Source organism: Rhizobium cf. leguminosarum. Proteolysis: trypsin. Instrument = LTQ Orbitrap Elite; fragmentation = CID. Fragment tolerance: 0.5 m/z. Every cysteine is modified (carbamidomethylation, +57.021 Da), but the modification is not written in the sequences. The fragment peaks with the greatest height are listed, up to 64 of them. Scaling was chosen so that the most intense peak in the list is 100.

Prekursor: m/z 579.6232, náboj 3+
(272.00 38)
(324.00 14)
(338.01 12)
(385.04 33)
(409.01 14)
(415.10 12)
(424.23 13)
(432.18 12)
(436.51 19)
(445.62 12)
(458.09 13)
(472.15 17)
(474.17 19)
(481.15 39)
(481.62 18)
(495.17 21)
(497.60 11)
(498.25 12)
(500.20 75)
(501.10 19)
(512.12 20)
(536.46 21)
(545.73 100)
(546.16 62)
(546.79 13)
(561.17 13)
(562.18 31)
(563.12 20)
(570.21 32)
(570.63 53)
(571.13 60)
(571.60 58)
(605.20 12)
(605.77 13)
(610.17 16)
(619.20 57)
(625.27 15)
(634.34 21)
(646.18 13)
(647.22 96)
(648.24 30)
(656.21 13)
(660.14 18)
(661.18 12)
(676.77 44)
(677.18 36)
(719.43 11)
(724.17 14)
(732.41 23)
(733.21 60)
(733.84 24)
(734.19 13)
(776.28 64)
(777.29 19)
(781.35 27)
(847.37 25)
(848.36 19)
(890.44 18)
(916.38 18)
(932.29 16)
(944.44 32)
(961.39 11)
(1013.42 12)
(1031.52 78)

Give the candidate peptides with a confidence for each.
LREGEASFAEFDLPR [very strong, 99%]

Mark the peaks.
272.00 y2; 385.04 y3; 500.20 y4; 647.22 y5; 776.28 y6; 847.37 y7; 424.23 y7++; 497.60 y8++; 656.21 b6; 890.44 b8; 445.62 b8++; 961.39 b9; 481.15 b9++; 545.73 b10++; 619.20 b11++; 676.77 b12++; 733.21 b13++; 472.15 b9-H2O++; 610.17 b11-H2O++; 501.10 y4 isotope; 648.24 y5 isotope; 777.29 y6 isotope